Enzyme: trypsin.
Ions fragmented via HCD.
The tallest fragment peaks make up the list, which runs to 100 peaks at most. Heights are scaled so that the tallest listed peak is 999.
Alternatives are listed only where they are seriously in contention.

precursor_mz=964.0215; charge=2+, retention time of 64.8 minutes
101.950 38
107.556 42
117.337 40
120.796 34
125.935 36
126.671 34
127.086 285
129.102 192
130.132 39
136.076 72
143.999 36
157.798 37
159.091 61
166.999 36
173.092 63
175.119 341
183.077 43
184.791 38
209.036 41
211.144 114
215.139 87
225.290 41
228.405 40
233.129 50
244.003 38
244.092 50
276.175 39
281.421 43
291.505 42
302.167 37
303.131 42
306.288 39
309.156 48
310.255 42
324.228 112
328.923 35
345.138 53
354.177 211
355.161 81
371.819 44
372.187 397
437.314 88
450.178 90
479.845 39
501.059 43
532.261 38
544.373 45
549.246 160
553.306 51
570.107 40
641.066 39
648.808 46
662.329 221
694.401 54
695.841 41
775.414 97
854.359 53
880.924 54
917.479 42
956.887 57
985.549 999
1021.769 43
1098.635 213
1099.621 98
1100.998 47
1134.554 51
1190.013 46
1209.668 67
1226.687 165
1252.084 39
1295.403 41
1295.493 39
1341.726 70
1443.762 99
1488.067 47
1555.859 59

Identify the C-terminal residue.
It is arginine (R).

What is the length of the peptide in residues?
Residues: 16.

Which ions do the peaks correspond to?
mz,ion
175.119,y1
450.178,y3
549.246,y4
662.329,y5
775.414,y6
985.549,y8
1098.635,y9
1226.687,y10
1341.726,y11
1555.859,y13
244.092,b2
372.187,b3
1209.668,y10-NH3
354.177,b3-H2O
355.161,b3-NH3
211.144,internal LP
215.139,internal LT
324.228,internal LPL
345.138,internal TDQ
437.314,internal LPLI

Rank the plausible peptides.
[+43.0058]-EAKLTDQLPLIIVC[+57.0215]DR
Assignment confidence: high, 98%
Next best: none